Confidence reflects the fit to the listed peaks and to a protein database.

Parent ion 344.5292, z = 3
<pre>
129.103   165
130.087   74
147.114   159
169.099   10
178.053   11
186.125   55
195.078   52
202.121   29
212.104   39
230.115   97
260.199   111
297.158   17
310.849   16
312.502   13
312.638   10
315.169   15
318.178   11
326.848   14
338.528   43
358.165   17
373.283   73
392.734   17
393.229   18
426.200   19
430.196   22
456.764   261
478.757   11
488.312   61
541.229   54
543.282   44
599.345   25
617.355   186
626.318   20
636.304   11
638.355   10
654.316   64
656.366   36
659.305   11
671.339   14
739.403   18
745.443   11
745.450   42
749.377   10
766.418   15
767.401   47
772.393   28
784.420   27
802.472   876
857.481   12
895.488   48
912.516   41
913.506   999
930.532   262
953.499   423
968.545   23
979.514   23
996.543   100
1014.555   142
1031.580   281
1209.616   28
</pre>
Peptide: TQQLTAELK, 90%
Modifications: none; Backbone bonds with an ion: 4 of 8; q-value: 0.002; Neutral mass: 1030.566 Da
Peak labels: y1-H2O (129.10); y1-NH3 (130.09); y1 (147.11); a2 (202.12); b2-H2O (212.10); b2 (230.12); y2 (260.20); y8+++ (310.85); precursor-H2O+++ (338.53); y7-H2O++ (392.73); y7-NH3++ (393.23); y8-H2O++ (456.76); b6-NH3 (626.32); b7 (772.39); y7 (802.47); y8-H2O (912.52); y8-NH3 (913.51); y8 (930.53); precursor (1031.58)

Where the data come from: The biological material was derived from Diplonema papillatum. Sample details: strain: ATCC 50162; material: cells; medium: ocean salt medium with 1% horse serum and 0.04% yeast extract; time: late exponential phase. The peptides come from proteins digested with trypsin. Analysis was carried out on LTQ Orbitrap Elite. These are deconvoluted peaks, so an ion of higher charge, the precursor included, can appear at its 1+ m/z.